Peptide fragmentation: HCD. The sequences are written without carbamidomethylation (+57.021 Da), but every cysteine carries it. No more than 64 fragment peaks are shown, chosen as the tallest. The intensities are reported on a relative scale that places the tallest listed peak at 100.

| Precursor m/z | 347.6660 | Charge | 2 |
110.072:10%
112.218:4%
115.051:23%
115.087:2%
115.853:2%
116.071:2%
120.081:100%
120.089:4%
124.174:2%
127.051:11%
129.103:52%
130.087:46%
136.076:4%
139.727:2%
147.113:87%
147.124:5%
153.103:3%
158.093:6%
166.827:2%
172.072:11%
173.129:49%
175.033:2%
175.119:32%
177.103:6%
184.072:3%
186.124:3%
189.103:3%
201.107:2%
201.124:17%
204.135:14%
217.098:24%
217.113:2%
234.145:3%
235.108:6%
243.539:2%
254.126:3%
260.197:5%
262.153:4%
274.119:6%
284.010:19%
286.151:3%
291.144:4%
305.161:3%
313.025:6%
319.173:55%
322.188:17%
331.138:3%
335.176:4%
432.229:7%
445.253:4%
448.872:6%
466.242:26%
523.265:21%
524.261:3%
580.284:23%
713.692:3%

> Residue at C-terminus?
The residue is arginine (R).

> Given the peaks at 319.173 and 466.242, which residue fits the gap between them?
Measured gap 147.069 versus residue mass 147.068: a match to phenylalanine (F).

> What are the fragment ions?
- 175.12: y1 +R
- 262.15: y2 +S
- 319.17: y3 +G
- 466.24: y4 +F
- 523.27: y5 +G
- 580.28: y6 +G
- 172.07: b2 +NG
- 158.09: y1-NH3
- 120.08: imm(F)

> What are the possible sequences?
1. NGGFGSR (99%)

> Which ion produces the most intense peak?
At m/z 120.081 the ion is imm(F), which denotes the immonium ion of phenylalanine.

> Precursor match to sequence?
Error in ppm: -2.9 (calculated m/z 347.6670).

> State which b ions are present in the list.
b2.